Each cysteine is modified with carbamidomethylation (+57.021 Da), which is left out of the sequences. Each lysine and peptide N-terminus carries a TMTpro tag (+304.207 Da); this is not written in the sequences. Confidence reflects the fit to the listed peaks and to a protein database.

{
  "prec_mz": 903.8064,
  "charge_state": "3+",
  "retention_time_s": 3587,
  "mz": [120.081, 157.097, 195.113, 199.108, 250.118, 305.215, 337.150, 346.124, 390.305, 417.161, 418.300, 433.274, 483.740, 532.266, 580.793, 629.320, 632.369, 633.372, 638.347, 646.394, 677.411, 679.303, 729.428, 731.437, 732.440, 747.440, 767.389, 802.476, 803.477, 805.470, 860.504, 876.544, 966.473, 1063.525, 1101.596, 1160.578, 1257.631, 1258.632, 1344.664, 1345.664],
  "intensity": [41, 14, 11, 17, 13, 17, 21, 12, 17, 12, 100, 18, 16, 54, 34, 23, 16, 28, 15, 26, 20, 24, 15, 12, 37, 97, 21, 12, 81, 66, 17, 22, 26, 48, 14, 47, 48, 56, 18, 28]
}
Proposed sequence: IPMTPTSSFVSPPPPTASPHSNR
Probability: 90%
Mods: only the fixed ones
Precursor mass error: +2.1 ppm
Share of listed intensity explained: 62%
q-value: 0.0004
Protein match: Interferon regulatory factor 2-binding protein 2 (IRF2BP2, Q7Z5L9)
Location: 389-411
Observed mass: 2708.397 Da
Fragment ions: b1 = 418.300; b4 = 747.440; y12 13C = 1258.632; y10²⁺ = 532.266; y10 = 1063.525; y12 = 1257.631; y11 = 1160.578; Imm-F = 120.081; y11²⁺ = 580.793; y13 13C = 1345.664; b3 = 646.394; y9 = 966.473; y12²⁺ = 629.320; y13 = 1344.664; cleaved tag = 305.215; a1 = 390.305; int(TP) = 199.108; y9²⁺ = 483.740; b4-H2O = 729.428; b8-H2O = 1101.596; int(PP) = 195.113

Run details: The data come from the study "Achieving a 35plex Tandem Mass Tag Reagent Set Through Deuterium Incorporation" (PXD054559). The specimen is from Homo sapiens. The digesting enzyme was trypsin. Peptide fragmentation: HCD.